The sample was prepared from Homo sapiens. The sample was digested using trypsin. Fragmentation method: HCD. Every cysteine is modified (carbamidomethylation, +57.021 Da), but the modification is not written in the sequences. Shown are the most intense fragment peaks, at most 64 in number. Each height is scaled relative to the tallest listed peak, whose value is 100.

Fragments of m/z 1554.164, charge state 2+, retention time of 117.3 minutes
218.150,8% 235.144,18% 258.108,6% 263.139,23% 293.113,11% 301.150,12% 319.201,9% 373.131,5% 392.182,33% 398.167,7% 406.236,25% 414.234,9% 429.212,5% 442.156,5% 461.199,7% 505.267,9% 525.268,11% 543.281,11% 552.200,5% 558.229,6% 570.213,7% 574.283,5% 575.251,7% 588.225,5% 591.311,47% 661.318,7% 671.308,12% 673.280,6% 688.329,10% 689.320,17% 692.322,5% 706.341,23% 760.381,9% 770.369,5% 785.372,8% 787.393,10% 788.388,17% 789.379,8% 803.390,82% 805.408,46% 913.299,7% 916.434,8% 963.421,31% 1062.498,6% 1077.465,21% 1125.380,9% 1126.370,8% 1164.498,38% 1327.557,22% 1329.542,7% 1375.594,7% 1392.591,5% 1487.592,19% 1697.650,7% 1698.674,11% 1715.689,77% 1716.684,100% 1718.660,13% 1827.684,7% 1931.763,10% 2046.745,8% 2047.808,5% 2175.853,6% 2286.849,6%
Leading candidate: VYELSNVQEDSQPMCYSNCPDGQSTAK
Estimated confidence: 99%
Modifications: only the fixed ones
Share of listed intensity explained: 74%
Bonds covered: 15 of 26
Protein's organism: Homo sapiens
Measured neutral mass: 3106.313 Da
Ion assignments: [(218.150, "y2"), (319.201, "y3"), (591.311, "y6"), (803.390, "y8"), (963.421, "y9"), (1077.465, "y10"), (1164.498, "y11"), (1327.557, "y12"), (1487.592, "y13"), (1715.689, "y15"), (263.139, "b2"), (392.182, "b3"), (505.267, "b4"), (706.341, "b6"), (805.408, "b7"), (574.283, "b5-H2O"), (688.329, "b6-H2O"), (689.320, "b6-NH3"), (787.393, "b7-H2O"), (788.388, "b7-NH3"), (916.434, "b8-NH3"), (1375.594, "b12-NH3"), (235.144, "a2"), (258.108, "int(QE)"), (293.113, "int(YE)"), (301.150, "int(SNV)"), (398.167, "int(PDGQ)"), (414.234, "int(LSNV)"), (429.212, "int(SNVQ)"), (552.200, "int(PMCY)"), (1716.684, "y15 iso1")]